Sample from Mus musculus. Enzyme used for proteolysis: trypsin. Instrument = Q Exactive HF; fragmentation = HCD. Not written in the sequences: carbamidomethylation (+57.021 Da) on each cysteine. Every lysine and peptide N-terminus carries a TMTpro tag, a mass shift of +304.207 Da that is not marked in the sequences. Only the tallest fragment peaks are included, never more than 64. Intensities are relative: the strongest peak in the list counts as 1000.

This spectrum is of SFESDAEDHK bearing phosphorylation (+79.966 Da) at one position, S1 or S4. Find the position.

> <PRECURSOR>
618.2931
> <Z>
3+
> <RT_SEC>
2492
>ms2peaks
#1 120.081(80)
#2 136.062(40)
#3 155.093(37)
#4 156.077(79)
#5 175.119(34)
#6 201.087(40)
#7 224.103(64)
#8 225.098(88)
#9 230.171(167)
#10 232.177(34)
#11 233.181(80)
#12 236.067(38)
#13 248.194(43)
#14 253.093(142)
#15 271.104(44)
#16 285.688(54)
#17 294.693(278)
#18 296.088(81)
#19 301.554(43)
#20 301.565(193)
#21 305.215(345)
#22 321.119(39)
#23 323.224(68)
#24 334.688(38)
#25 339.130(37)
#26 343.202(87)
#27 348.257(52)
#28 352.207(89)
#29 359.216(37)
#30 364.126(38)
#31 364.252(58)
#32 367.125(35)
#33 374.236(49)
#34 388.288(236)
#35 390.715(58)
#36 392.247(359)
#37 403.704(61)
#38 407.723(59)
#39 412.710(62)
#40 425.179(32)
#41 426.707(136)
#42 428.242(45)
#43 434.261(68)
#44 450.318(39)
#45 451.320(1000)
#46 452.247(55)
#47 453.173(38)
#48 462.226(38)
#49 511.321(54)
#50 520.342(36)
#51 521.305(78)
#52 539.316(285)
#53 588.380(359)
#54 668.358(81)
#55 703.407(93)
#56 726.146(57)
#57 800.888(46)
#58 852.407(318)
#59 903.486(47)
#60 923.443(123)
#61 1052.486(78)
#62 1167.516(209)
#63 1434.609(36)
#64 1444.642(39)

Answer: S4 (SFES[+79.9663]DAEDHK). Agreement with b1 at 392.247, b2 at 539.316 and b3 at 668.358 is found for S4 but not for S1.

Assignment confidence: 0.99
Identified fragments:
immonium F: 120.08
AE internal: 201.09
DH-CO internal: 225.10
DH internal: 253.09
y2²⁺: 294.69
whole tag: 305.22
y3-H2O²⁺: 343.20
y3²⁺: 352.21
a1: 364.25
b1: 392.25
y4-H2O²⁺: 407.72
y1: 451.32
y5²⁺: 452.25
AEDH internal: 453.17
a2: 511.32
b2-H2O: 521.31
b2: 539.32
y2: 588.38
b3: 668.36
y3: 703.41
b5-H3PO4: 852.41
y5: 903.49
b6-H3PO4: 923.44
b7-H3PO4: 1052.49
b8-H3PO4: 1167.52